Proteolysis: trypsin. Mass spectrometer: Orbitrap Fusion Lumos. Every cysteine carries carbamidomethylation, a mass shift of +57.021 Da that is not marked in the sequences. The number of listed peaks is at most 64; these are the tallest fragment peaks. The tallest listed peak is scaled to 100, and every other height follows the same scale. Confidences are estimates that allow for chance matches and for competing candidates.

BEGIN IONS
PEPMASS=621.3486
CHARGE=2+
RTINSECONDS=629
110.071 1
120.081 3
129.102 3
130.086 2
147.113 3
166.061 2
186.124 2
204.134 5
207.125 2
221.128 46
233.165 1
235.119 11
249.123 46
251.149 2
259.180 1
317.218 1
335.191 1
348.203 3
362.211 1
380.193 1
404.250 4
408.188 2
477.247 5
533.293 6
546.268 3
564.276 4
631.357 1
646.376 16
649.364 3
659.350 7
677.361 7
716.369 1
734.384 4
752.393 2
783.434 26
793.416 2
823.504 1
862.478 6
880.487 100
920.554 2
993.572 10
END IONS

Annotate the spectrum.
* 147.113 = y1 +K
* 204.134 = y2 +G
* 317.218 = y3 +L
* 404.250 = y4 +S
* 533.293 = y5 +E
* 646.376 = y6 +L
* 783.434 = y7 +H
* 880.487 = y8 +P
* 993.572 = y9 +I
* 249.123 = b2 +TF
* 362.211 = b3 +I
* 129.102 = y1-H2O
* 130.086 = y1-NH3
* 186.124 = y2-H2O
* 862.478 = y8-H2O
* 221.128 = a2
* 207.125 = PH-CO internal
* 235.119 = PH internal
* 251.149 = HL internal
* 348.203 = IPH internal
* 380.193 = HLE internal
* 477.247 = PHLE internal
* 564.276 = PHLES internal
* 677.361 = PHLESL internal
* 110.071 = H immonium
* 120.081 = F immonium

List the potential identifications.
  TFIPHLESLGK 99%

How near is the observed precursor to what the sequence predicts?
The theoretical m/z is 621.3481, which gives an error of +0.9 ppm.

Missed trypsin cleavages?
Count: 0.

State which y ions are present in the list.
y1, y2, y3, y4, y5, y6, y7, y8 and y9.